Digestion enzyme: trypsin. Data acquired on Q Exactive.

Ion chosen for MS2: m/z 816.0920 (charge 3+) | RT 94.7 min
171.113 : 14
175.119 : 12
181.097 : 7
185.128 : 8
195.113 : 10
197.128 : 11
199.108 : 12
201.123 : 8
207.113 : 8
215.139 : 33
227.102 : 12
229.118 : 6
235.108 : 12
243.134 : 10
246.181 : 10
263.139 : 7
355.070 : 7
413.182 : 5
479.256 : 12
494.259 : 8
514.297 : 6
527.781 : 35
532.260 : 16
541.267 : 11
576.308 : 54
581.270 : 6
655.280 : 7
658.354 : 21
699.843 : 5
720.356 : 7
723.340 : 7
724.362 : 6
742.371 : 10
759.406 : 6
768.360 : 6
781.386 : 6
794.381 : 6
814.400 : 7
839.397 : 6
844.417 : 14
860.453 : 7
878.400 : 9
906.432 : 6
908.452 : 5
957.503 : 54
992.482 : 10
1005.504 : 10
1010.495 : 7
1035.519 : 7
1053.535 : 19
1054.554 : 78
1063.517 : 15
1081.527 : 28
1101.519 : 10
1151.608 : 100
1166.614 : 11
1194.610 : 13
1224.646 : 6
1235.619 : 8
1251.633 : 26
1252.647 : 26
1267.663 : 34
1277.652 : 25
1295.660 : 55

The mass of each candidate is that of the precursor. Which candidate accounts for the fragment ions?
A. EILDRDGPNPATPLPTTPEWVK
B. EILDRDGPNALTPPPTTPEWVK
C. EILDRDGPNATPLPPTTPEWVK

Answer: B
Matching the b and y ions to the spectrum gives 9 for A, 18 for B and 13 for C.

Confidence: firm
Ions assigned:
246.181  y2
658.354  y5
759.406  y6
860.453  y7
957.503  y8
479.256  y8^2
1054.554  y9
527.781  y9^2
1151.608  y10
576.308  y10^2
1252.647  y11
243.134  b2
742.371  b6
1010.495  b9
1081.527  b10
541.267  b10^2
1194.610  b11
1295.660  b12
1235.619  y11-NH3
724.362  b6-H2O
781.386  b7-H2O
992.482  b9-H2O
1063.517  b10-H2O
532.260  b10-H2O^2
1277.652  b12-H2O
215.139  a2
1053.535  a10
1166.614  a11
1267.663  a12
171.113  internal-TP-CO
181.097  internal-TP-H2O
185.128  internal-AL
195.113  internal-PP
199.108  internal-TP
201.123  internal-LD-CO
227.102  internal-PE
229.118  internal-LD
413.182  internal-PEW
494.259  internal-PPPTT